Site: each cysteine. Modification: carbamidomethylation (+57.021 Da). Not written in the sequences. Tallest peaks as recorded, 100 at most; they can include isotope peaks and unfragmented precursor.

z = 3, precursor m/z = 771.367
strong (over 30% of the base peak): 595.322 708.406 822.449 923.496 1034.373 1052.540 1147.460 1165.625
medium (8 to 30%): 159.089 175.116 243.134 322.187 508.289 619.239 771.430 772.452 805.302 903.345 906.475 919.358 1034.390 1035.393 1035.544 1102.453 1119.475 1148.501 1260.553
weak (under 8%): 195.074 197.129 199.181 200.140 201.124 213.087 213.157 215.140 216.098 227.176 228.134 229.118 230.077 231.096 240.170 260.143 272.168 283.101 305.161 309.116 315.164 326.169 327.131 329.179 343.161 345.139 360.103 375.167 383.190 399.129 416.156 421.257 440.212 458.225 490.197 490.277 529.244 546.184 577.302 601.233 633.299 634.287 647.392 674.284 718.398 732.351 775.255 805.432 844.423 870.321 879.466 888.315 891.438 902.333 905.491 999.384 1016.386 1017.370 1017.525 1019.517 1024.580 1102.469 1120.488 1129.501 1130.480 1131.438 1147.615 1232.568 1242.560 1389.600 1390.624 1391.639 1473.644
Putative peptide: MKDDEWNDIIETNLSSVFR
Estimated confidence: very strong
Molecular formula: C100H154N26O35S | Calculated monoisotopic mass: 2311.0791 Da | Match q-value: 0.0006 | Precursor neutral mass: 2311.079 Da | Residues the ladder does not order: M1-K2, W6-N7
Fragment assignments:
175.116,y1+
322.187,y2+
421.257,y3+
508.289,y4+
595.322,y5+
708.406,y6+
822.449,y7+
923.496,y8+
1052.540,y9+
1165.625,y10+
260.143,b2+
375.167,b3+
490.197,b4+
619.239,b5+
919.358,b7+
1034.390,b8+
1147.460,b9+
1260.553,b10+
1389.600,b11+
305.161,y2-NH3+
490.277,y4-H2O+
577.302,y5-H2O+
805.432,y7-NH3+
905.491,y8-H2O+
906.475,y8-NH3+
1147.615,y10-H2O+
601.233,b5-H2O+
902.333,b7-NH3+
1016.386,b8-H2O+
1017.370,b8-NH3+
1242.560,b10-H2O+
1119.475,a9+
1232.568,a10+
199.181,int. II-CO
200.140,int. NL-CO
201.124,int. LS
213.087,int. ET-H2O
215.140,int. IE-CO
216.098,int. TN
227.176,int. II
228.134,int. NL
229.118,int. DI
230.077,int. ND
231.096,int. ET
243.134,int. IE
315.164,int. NLS
327.131,int. ETN-H2O
343.161,int. NDI
345.139,int. ETN
360.103,int. DDE
416.156,int. WND
458.225,int. IETN
529.244,int. WNDI
546.184,int. DDEW
159.089,immonium W
1035.393,b8+ 13C
1120.488,a9+ 13C

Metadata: Organism: Enterobacter cloacae. The sample: strain: ATCC 23355; material: cell lysate; extract: streptavidin enrichment of click-labelled proteins. The peptides result from digestion with trypsin. Source instrument: Q Exactive Plus. Fragment m/z values are singly charged equivalents where a charge could be assigned, and as recorded otherwise.